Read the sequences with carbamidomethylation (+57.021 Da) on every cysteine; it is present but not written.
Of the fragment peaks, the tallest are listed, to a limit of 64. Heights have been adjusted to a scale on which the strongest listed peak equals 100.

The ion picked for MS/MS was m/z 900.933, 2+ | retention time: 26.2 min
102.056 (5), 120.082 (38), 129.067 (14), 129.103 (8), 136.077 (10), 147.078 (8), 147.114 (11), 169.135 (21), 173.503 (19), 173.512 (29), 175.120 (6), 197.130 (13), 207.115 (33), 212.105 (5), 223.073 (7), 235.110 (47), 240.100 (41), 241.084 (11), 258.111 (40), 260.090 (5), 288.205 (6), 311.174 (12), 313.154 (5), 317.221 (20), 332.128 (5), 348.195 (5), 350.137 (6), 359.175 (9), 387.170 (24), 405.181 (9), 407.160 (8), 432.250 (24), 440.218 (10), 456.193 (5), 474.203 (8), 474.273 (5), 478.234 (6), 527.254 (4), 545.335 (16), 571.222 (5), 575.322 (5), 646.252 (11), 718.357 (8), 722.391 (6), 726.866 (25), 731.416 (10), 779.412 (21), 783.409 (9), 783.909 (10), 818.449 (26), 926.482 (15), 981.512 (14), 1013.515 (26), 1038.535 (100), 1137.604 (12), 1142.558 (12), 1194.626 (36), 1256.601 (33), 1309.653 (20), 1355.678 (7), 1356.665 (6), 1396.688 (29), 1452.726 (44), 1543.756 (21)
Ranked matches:
* EQFSDGVGYSWIDGLK [almost certain, 99%]
Modified residues: none
Monoisotopic mass: 1799.8366 Da
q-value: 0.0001
Protein's organism: Saccharomyces cerevisiae
Fragment assignments:
y1 +K: 147.114
y3 +GL: 317.221
y4 +D: 432.250
y5 +I: 545.335
y6 +W: 731.416
y7 +S: 818.449
y8 +Y: 981.512
y9 +G: 1038.535
y10 +V: 1137.604
y11 +G: 1194.626
y12 +D: 1309.653
y13 +S: 1396.688
y14 +F: 1543.756
b2 +EQ: 258.111
b3 +F: 405.181
y1-H2O: 129.103
b2-H2O: 240.100
b2-NH3: 241.084
b3-H2O: 387.170
b4-H2O: 474.203
b6-H2O: 646.252
a1: 102.056
internal-FS-CO: 207.115
internal-FS: 235.110
internal-SDG: 260.090
internal-FSD-H2O: 332.128
internal-FSD: 350.137
internal-FSDG: 407.160
immonium F: 120.082
immonium Y: 136.077

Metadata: Source species: Saccharomyces cerevisiae. Sample details: method: nano C18 LC, Orbitrap Fusion DDA, label-free. Enzyme: trypsin. Fragmentation mode: HCD.